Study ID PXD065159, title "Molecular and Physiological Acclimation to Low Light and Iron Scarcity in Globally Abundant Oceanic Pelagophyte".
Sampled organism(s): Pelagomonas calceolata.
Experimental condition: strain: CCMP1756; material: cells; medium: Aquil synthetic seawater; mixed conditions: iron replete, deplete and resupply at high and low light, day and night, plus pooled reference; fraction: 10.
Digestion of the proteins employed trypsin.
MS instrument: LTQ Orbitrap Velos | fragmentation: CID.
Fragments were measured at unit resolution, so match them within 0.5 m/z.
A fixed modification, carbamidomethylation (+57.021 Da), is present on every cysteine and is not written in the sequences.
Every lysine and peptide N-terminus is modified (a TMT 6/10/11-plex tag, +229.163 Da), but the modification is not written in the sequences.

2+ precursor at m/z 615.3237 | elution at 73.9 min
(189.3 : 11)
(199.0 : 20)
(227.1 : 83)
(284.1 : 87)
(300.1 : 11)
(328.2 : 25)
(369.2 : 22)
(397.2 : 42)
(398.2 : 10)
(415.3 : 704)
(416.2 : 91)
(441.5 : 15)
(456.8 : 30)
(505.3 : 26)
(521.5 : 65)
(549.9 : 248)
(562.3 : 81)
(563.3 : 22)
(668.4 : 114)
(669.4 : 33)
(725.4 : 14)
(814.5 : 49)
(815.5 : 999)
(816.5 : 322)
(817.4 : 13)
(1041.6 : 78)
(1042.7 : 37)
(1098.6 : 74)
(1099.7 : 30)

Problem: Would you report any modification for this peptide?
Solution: No.

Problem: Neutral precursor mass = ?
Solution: Taking the proton mass 1.00728 off the m/z and then multiplying by 2 gives 1228.633 Da.

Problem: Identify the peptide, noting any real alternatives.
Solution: AGFYFPEGI
Estimated probability: 99%

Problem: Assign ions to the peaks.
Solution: b5 at 815.5 | y4 at 415.3 | b5 iso1 at 816.5 | b4 at 668.4 | y4 iso1 at 416.2 | y5 at 562.3 | b7 at 1041.6 | b8 at 1098.6 | y4-H2O at 397.2 | b7 iso1 at 1042.7 | b4 iso1 at 669.4 | b8 iso1 at 1099.7 | b3 at 505.3 | y5 iso1 at 563.3 | y6 at 725.4 | y4-H2O iso1 at 398.2

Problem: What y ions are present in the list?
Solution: y4, y5 and y6.